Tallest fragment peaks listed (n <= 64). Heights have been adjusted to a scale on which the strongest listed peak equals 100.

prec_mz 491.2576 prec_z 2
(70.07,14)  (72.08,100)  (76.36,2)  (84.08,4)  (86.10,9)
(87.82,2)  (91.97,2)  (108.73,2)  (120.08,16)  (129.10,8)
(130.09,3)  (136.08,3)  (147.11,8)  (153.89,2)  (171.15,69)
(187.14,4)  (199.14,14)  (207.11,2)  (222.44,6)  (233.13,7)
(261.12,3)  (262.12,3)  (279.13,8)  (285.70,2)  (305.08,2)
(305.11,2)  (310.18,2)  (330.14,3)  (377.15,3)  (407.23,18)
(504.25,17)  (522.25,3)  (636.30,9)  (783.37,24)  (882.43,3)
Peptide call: VVFNS(fo)PYK
Match confidence: probable
PTMs: formylation on S5; Calculated monoisotopic mass: 980.4967 Da; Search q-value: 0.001; Taxon: Sordaria macrospora
Identified fragments: 72.08 immonium V | 171.15 a2 | 783.37 y6 | 407.23 y3 | 504.25 y4-H2O | 120.08 immonium F | 199.14 b2 | 70.07 immonium P | 636.30 y5 | 129.10 y1-H2O | 147.11 y1 | 233.13 int(PY-CO) | 84.08 immonium K-NH3 | 882.43 y7 | 261.12 int(PY) | 136.08 immonium Y | 130.09 y1-NH3 | 522.25 y4 | 262.12 int(FN) | 310.18 y2

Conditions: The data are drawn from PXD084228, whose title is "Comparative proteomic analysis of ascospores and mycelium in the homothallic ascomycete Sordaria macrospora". Organism(s): Sordaria macrospora. The sample: genotype: wild type; medium: SWG medium. The sample was digested using trypsin. Note that the data were acquired on Q Exactive HF with HCD fragmentation.